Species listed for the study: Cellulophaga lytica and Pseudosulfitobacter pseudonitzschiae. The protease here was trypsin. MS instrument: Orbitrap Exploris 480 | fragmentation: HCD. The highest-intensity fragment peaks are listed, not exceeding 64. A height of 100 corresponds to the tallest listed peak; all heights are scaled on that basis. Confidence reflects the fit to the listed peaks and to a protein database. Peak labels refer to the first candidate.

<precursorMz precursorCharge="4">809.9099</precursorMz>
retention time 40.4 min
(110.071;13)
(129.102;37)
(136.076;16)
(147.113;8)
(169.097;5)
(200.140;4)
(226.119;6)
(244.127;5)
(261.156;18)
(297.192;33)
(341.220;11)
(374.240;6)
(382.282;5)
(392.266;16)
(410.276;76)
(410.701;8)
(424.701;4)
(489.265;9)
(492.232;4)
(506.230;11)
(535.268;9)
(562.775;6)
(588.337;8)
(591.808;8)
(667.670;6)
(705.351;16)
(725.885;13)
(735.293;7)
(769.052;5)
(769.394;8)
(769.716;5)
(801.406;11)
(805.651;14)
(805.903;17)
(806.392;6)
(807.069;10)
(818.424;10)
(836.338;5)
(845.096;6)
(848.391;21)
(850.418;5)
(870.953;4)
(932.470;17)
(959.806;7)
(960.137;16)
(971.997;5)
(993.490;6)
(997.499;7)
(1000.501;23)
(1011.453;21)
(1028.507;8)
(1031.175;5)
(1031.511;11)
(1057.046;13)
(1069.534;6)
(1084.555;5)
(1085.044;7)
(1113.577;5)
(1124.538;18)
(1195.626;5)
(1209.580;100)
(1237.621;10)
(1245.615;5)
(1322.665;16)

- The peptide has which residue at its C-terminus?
  Lysine [K].

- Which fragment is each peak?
  147.11 y1, 261.16 y2, 489.27 y4, 705.35 y6, 818.42 y7, 932.47 y8, 1069.53 y9, 535.27 y9++, 591.81 y10++, 870.95 y15++, 972.00 y17++, 1000.50 y18++, 1057.05 y19++, 1113.58 y20++, 735.29 b6, 848.39 b7, 424.70 b7++, 1011.45 b8, 506.23 b8++, 1124.54 b9, 562.78 b9++, 1237.62 b10, 1084.56 b19++, 769.05 b20+++, 807.07 b21+++, 959.81 b25+++, 129.10 y1-H2O, 244.13 y2-NH3, 801.41 y7-NH3, 805.65 parent-NH3++++, 110.07 imm. H, 136.08 imm. Y, 805.90 parent-NH3++++ 13C, 960.14 b25+++ 13C

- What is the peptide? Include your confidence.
  EGDRNYIYLIGSDKLSTELHNLSEEVNK, 99%

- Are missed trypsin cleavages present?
  Cleavage did not occur after R4 and K14; the total is 2.

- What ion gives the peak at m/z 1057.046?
  The peak at m/z 1057.046 is the ion y19++, which here means the last 19 residues (IGSDKLSTELHNLSEEVNK), charge 2+.